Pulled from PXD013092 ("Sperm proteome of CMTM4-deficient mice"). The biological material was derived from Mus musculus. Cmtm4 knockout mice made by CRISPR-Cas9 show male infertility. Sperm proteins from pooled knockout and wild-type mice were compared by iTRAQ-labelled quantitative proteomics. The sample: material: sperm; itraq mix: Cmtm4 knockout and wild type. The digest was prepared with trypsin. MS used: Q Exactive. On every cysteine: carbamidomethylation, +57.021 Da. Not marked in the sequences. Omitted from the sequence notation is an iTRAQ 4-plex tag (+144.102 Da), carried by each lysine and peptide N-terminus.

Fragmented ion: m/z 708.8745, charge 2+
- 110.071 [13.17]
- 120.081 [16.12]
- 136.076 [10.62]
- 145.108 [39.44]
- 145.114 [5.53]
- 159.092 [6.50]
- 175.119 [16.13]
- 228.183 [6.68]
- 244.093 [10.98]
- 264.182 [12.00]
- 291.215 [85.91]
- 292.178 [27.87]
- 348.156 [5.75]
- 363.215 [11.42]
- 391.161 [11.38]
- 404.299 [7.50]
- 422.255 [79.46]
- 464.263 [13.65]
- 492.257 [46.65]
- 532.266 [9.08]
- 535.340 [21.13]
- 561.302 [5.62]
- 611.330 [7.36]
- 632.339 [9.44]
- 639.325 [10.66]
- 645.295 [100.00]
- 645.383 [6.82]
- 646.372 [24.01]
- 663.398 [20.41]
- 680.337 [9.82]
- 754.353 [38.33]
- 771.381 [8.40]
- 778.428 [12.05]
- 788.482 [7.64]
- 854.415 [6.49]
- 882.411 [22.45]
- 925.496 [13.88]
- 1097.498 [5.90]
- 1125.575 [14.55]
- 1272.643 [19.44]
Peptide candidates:
  FAEFDQIMK - 0.99
Formula: C60[13C]6H101N13[15N]2O17S | Monoisotopic mass: 1415.7363 Da | Error: -1.3 ppm | Matched intensity: 70% | Bonds covered: 8 of 8 | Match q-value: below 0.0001 | Source protein: Unconventional myosin-VI (Myo6, Q64331) | Taxon: Mus musculus | Observed mass: 1415.734 Da
Interpreted peaks:
immonium F	120.081
tag ion	145.108
internal DQ	244.093
a1	264.182
y1	291.215
b1	292.178
internal AEF	348.156
b2	363.215
internal FDQ	391.161
y2	422.255
a3	464.263
b3	492.257
y3	535.340
a4	611.330
b4	639.325
y4-H2O	645.383
y4-NH3	646.372
y4	663.398
b5	754.353
y5	778.428
a6	854.415
b6	882.411
y6	925.496
y8	1125.575